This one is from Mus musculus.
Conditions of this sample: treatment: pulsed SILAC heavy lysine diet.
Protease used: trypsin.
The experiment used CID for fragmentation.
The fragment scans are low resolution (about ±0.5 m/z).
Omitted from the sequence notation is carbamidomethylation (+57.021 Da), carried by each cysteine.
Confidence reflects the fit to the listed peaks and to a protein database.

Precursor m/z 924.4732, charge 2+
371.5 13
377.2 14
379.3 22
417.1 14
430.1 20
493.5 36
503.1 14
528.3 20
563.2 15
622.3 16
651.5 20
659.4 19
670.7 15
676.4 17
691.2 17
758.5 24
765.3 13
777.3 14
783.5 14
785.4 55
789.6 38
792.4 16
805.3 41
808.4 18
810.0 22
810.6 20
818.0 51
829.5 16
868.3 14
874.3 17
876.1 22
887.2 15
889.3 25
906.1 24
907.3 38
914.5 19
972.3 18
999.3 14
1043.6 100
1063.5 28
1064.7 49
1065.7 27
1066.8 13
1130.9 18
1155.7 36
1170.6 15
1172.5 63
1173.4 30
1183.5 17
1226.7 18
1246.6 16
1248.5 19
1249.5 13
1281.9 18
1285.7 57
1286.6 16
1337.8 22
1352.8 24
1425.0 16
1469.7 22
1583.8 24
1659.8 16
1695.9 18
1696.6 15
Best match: SAIYQLEEEYENLLK[Label:13C(6)]
Estimated confidence: confident, 99%
PTMs: a heavy SILAC label on K15 | Calculated monoisotopic mass: 1846.9296 Da | Precursor error: +1.2 ppm | Explained intensity: 39% | Protein: Desmoplakin (Dsp, E9Q557) | Protein positions: 258-272 | Species: Mus musculus | Precursor neutral mass: 1846.932 Da | Stretches of unproven order: S1-Q5
Assigned peaks: 379.3 (y3) | 493.5 (y4) | 563.2 (b5) | 622.3 (y5) | 659.4 (b6-NH3) | 676.4 (b6) | 785.4 (y6) | 805.3 (b7) | 914.5 (y7) | 1043.6 (y8) | 1063.5 (b9) | 1172.5 (y9) | 1173.4 (y9 iso1) | 1226.7 (b10) | 1285.7 (y10) | 1286.6 (y10 iso1) | 1469.7 (b12) | 1695.9 (b14)